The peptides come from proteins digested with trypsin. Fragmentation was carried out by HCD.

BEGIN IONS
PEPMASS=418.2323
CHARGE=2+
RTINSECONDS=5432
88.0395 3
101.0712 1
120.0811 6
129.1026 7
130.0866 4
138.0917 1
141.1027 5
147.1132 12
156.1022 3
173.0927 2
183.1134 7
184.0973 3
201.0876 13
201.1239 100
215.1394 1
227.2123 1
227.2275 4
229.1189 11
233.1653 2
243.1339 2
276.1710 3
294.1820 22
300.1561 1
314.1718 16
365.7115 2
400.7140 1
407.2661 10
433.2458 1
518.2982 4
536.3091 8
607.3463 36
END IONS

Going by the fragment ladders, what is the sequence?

The precursor has m/z 418.2323 and charge 2+, which gives a neutral mass of 834.450 Da.

y series | from C-terminus | start H2O + H+ (19.018):
y1 147.1132: +128.0954 = K
y2 294.1820: +147.0688 = F
y3 407.2661: +113.0841 = L/I
y4 536.3091: +129.0430 = E
y5 607.3463: +71.0372 = A
The whole peptide (MH+) lies 228.11 above the last y ion, matching maybe D + L/I, or E + V, or M + P; order not shown

From a start of one proton (1.007), the b ions read from the N-terminal end:
b2 229.1189: +228.1116 = maybe D + L/I, or E + V, or M + P; order not shown
b3 300.1561: +71.0372 = A

Together the steps give <gap 228.1116>AELFK, with each open stretch written as its mass. Any L could be I.

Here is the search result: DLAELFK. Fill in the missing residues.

- DL: calculated 228.111, observed 228.1116
Whole peptide: calculated 834.449 Da, measured 834.450.

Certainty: high, 98%
Ion assignments: 88.0395 [a1], 120.0811 [imm. F], 129.1026 [y1-H2O], 130.0866 [y1-NH3], 147.1132 [y1], 173.0927 [internal AE-CO], 201.0876 [internal AE], 201.1239 [a2], 215.1394 [internal EL-CO], 229.1189 [b2], 243.1339 [internal EL], 276.1710 [y2-H2O], 294.1820 [y2], 300.1561 [b3], 314.1718 [internal LAE], 407.2661 [y3], 518.2982 [y4-H2O], 536.3091 [y4], 607.3463 [y5]